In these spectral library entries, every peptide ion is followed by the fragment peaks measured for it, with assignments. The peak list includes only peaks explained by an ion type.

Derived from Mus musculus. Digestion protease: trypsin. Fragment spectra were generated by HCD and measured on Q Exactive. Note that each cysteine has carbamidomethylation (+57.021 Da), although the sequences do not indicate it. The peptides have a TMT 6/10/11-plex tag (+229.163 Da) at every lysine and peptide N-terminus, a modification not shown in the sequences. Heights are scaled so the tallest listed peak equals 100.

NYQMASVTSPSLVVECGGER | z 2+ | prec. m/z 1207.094
175.119, int 29 = y1
230.171, int 87 = cleaved tag
316.219, int 27 = a1
344.214, int 78 = b1
479.283, int 49 = a2
507.278, int 49 = b2
578.237, int 21 = y5
607.342, int 13 = a3
635.337, int 100 = b3
766.372, int 34 = b4
837.410, int 27 = b5
906.430, int 9 = b6-18
924.443, int 34 = b6
1023.509, int 9 = b7
1202.583, int 12 = y11
Assignment confidence: secure, 99%

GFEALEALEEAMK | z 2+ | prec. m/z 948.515
102.055, int 4 = E immonium
120.081, int 10 = F immonium
230.170, int 100 = cleaved tag
243.135, int 6 = int(LE)
259.197, int 9 = a1
287.192, int 35 = b1
376.276, int 63 = y1
406.265, int 27 = a2
434.260, int 26 = b2
507.317, int 28 = y2
535.308, int 23 = a3
563.303, int 67 = b3
578.354, int 37 = y3
606.346, int 9 = a4
634.340, int 61 = b4
707.396, int 18 = y4
719.430, int 11 = a5
747.424, int 30 = b5
818.430, int 4 = y5-18
836.437, int 14 = y5
848.473, int 8 = a6
876.467, int 47 = b6
939.512, int 4 = prec-18^2
1020.560, int 18 = y7
1060.591, int 12 = b8
1149.604, int 9 = y8
1189.629, int 9 = b9
1262.690, int 7 = y9
1318.677, int 10 = b10
1333.724, int 6 = y10
1389.716, int 6 = b11
Assignment confidence: secure, 99%

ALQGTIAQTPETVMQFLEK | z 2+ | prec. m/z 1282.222
230.171, int 100 = cleaved tag
273.212, int 9 = a1
301.208, int 56 = b1
376.276, int 42 = y1
414.292, int 41 = b2
505.320, int 17 = y2
542.351, int 35 = b3
599.372, int 24 = b4
618.403, int 18 = y3
672.425, int 21 = a5
682.408, int 18 = b5-18
700.418, int 40 = b5
765.473, int 8 = y4
813.502, int 22 = b6
884.544, int 17 = b7
893.528, int 8 = y5
1012.599, int 28 = b8
1024.571, int 10 = y6
1679.887, int 5 = y12
Assignment confidence: secure, 99%